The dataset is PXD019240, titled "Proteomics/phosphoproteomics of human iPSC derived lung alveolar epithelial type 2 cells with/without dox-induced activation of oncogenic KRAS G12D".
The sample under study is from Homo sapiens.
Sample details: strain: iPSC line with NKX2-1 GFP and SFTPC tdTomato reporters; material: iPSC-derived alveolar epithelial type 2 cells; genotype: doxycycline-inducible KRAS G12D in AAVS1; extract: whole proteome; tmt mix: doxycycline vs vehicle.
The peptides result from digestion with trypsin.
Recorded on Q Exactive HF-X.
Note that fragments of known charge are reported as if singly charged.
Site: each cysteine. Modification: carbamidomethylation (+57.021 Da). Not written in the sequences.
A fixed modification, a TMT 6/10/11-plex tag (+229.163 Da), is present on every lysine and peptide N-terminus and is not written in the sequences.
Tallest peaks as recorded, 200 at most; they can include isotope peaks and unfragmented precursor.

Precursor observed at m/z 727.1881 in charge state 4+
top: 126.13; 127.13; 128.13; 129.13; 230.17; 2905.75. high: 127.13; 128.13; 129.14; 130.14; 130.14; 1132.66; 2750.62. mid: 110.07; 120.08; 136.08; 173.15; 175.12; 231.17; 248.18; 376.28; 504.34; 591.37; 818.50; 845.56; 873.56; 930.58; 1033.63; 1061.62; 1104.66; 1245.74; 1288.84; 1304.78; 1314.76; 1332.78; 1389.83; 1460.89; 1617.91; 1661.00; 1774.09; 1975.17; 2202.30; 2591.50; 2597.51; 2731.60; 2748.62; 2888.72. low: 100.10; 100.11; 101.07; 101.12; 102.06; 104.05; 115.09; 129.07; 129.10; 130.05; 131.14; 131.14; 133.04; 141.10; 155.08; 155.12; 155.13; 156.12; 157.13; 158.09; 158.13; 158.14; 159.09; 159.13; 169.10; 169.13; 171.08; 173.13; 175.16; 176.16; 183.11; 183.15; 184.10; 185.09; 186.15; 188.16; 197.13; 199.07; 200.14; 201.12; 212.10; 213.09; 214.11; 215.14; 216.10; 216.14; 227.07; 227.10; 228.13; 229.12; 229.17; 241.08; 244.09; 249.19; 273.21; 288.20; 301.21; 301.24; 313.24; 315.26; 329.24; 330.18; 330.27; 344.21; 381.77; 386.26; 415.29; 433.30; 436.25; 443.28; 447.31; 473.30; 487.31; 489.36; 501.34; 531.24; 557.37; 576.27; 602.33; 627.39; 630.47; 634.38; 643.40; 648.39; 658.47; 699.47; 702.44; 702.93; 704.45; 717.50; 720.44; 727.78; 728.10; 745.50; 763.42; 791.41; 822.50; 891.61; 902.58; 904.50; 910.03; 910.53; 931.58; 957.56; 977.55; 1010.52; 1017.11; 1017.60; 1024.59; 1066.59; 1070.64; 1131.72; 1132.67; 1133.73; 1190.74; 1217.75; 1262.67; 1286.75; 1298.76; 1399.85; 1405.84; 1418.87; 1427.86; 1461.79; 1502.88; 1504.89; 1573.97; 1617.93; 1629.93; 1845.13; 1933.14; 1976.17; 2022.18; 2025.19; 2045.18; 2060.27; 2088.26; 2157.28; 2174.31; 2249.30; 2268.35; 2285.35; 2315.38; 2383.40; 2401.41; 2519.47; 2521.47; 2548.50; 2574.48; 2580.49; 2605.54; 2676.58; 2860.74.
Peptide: AKSQGMALSLGDKINLSQK (very high)
Chemical formula: C116[13C]16H229N29[15N]4O36S
Monoisotopic mass: 2904.7242 Da
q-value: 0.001
Source protein: Coatomer subunit beta (COPB1, P53618)
Residues: 931-949
Taxon: Homo sapiens
Residues the ladder does not order: none
Marked peaks: 101.07 (imm. Q) | 104.05 (imm. M) | 126.13 (tag reporter) | 127.13 (tag reporter) | 127.13 (tag reporter) | 128.13 (tag reporter) | 128.13 (tag reporter) | 129.13 (tag reporter) | 129.14 (tag reporter) | 130.14 (tag reporter) | 130.14 (tag reporter) | 131.14 (tag reporter) | 131.14 (tag reporter) | 230.17 (tag ion) | 231.17 (tag ion 13C) | 273.21 (a1) | 301.21 (b1) | 344.21 (y4-NH3++) | 376.28 (y1) | 487.31 (y2-NH3) | 504.34 (y2) | 591.37 (y3) | 630.47 (a2) | 643.40 (internal LGDK) | 658.47 (b2) | 702.44 (y8++) | 702.93 (y8++ 13C) | 704.45 (y4) | 717.50 (a3) | 745.50 (b3) | 818.50 (y5) | 845.56 (a4) | 873.56 (b4) | 902.58 (a5) | 930.58 (b5) | 931.58 (b5 13C) | 1033.63 (a6) | 1061.62 (b6) | 1104.66 (a7) | 1132.66 (b7) | 1217.75 (a8) | 1245.74 (b8) | 1288.84 (y7) | 1304.78 (a9) | 1314.76 (b9-H2O) | 1332.78 (b9) | 1427.86 (b10-H2O) | 1460.89 (y9) | 1502.88 (b11) | 1573.97 (y10) | 1617.91 (b12) | 1661.00 (y11) | 1774.09 (y12) | 1845.13 (y13) | 1975.17 (b13) | 1976.17 (b13 13C) | 2060.27 (a14) | 2088.26 (b14) | 2174.31 (a15) | 2202.30 (b15) | 2315.38 (b16) | 2605.54 (y18) | 2905.75 (precursor)